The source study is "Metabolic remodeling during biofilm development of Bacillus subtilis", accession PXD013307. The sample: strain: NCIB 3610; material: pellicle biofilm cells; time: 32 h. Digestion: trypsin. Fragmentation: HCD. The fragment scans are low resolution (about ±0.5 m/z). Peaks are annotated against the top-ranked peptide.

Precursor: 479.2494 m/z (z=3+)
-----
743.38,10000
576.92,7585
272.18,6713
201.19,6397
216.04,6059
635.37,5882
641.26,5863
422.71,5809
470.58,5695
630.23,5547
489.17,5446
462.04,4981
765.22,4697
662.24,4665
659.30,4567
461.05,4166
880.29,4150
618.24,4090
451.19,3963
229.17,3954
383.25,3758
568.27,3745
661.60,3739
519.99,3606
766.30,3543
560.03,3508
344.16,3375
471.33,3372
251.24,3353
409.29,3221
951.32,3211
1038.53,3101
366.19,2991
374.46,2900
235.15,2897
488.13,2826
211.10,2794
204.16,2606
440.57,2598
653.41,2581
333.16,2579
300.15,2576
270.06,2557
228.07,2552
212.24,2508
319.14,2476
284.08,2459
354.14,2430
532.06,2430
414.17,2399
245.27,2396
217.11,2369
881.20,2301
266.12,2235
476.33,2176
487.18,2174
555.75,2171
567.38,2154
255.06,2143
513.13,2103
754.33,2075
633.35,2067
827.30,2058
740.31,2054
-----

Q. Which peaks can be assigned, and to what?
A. {"y3++": 245.27, "b3-H2O": 266.12, "b3": 284.08, "y10+++": 422.71, "y6++": 440.57, "y7++": 476.33, "y3": 489.17, "y8++": 519.99, "b10++": 567.38, "y9++": 576.92, "y4": 618.24, "y10++": 633.35, "y11++": 662.24, "y5": 765.22, "y6": 880.29, "y6 iso1": 881.20, "y7": 951.32, "y8": 1038.53}

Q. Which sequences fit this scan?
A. LGLNSADFEWKR, 99%

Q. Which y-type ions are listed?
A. y3, y4, y5, y6, y7, y8, y9, y10 and y11.

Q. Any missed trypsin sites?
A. The missed-cleavage count is 1, with no cut after K11.